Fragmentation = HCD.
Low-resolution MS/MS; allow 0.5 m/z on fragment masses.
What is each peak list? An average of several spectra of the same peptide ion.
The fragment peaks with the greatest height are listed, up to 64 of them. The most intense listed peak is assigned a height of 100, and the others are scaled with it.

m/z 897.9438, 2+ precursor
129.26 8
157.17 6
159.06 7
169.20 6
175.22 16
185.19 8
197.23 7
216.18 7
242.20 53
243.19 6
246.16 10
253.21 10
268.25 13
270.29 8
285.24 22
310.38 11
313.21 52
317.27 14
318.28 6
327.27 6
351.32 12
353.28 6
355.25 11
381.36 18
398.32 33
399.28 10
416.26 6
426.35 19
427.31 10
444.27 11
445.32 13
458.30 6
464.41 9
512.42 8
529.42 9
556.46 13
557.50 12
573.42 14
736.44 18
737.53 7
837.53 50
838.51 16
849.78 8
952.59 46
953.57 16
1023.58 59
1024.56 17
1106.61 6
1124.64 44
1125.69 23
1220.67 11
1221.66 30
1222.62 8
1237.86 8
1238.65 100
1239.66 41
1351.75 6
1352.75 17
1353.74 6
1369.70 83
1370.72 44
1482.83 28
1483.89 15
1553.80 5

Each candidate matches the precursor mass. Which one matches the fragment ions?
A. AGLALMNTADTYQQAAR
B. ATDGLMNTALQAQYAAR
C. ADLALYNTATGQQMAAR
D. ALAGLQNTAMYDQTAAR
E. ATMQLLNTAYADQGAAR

Best fit: A

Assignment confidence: almost certain
Ions assigned:
| m/z | ion |
|---|---|
| 175.22 | y1 |
| 246.16 | y2 |
| 317.27 | y3 |
| 445.32 | y4 |
| 573.42 | y5 |
| 736.44 | y6 |
| 837.53 | y7 |
| 952.59 | y8 |
| 1023.58 | y9 |
| 512.42 | y9^2 |
| 1124.64 | y10 |
| 1238.65 | y11 |
| 1369.70 | y12 |
| 1482.83 | y13 |
| 1553.80 | y14 |
| 129.26 | b2 |
| 242.20 | b3 |
| 313.21 | b4 |
| 426.35 | b5 |
| 157.17 | y1-H2O |
| 556.46 | y5-NH3 |
| 1106.61 | y10-H2O |
| 1220.67 | y11-H2O |
| 1221.66 | y11-NH3 |
| 1351.75 | y12-H2O |
| 1352.75 | y12-NH3 |
| 285.24 | a4 |
| 398.32 | a5 |
| 529.42 | a6 |
| 737.53 | y6 M+1 |
| 838.51 | y7 M+1 |
| 953.57 | y8 M+1 |
| 1024.56 | y9 M+1 |
| 1125.69 | y10 M+1 |
| 1239.66 | y11 M+1 |
| 1353.74 | y12-NH3 M+1 |
| 1370.72 | y12 M+1 |
| 1483.89 | y13 M+1 |